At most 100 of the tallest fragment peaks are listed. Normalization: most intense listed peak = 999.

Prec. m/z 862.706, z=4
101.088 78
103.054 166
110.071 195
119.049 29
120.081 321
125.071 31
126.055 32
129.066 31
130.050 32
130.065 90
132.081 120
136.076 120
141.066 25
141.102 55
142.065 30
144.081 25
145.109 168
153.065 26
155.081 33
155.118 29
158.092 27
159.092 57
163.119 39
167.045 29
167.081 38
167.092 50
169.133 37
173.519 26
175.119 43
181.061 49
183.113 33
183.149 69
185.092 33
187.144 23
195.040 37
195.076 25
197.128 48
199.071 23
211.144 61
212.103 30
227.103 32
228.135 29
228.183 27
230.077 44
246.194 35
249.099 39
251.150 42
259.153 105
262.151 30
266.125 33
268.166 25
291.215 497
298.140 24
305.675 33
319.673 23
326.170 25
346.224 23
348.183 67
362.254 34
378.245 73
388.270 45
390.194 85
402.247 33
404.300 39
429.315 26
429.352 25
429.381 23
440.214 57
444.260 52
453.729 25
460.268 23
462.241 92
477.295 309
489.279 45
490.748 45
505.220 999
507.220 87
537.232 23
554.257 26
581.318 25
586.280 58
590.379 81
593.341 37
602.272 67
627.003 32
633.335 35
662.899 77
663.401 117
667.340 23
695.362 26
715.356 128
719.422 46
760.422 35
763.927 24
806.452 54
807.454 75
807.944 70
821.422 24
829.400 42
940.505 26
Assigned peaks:
| m/z | ion |
|---|---|
| 291.22 | y(1) +K(itraq4) |
| 477.30 | y(2) +W |
| 590.38 | y(3) +L |
| 719.42 | y(4) +E |
| 806.45 | y(5) +S |
| 662.90 | y(8)^2 +K(itraq4)FV |
| 763.93 | y(10)^2 +SD |
| 581.32 | y(12)^3 +QS |
| 627.00 | y(13)^3 +H |
| 259.15 | b(1) +(itraq4)-N |
| 390.19 | b(2) +M |
| 505.22 | b(3) +D |
| 602.27 | b(4) +P |
| 715.36 | b(5) +L |
| 829.40 | b(6) +N |
| 460.27 | y(2)-17 |
| 444.26 | y(6)-18^2 |
| 183.15 | internal PL-28 |
| 211.14 | internal PL |
| 228.14 | internal LN |
| 230.08 | internal ND |
| 251.15 | internal LH |
| 266.13 | internal HQ |
| 326.17 | internal DPL |
| 440.21 | internal DPLN |
| 554.26 | internal PLNDN |
| 667.34 | internal PLNDNI |
| 110.07 | imm H |
| 120.08 | imm F |
| 159.09 | imm W |
| 145.11 | intact tag |
| 663.40 | y(8)^2+i |
Peptide matches: {"(itraq4)-NMDPLNDNIATLLHQSSDK(itraq4)FVSELWK(itraq4)": "99%"}
Chemical formula: C145[13C]9H243N38[15N]3O46S
Explained intensity: 57%
Bonds covered: 15 of 25
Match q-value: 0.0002
Protein: Myosin-9 (MYH9, P35579)
Location: 588-613
Protein's organism: Homo sapiens
Order not shown by the fragments: D7-L13, Q15-S16, S17-D18, K19-V21

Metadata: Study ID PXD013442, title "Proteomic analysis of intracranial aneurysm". Sample source (organism): Homo sapiens. Digestion protease: trypsin. The measurements used LTQ Orbitrap as the mass spectrometer and HCD for fragmentation.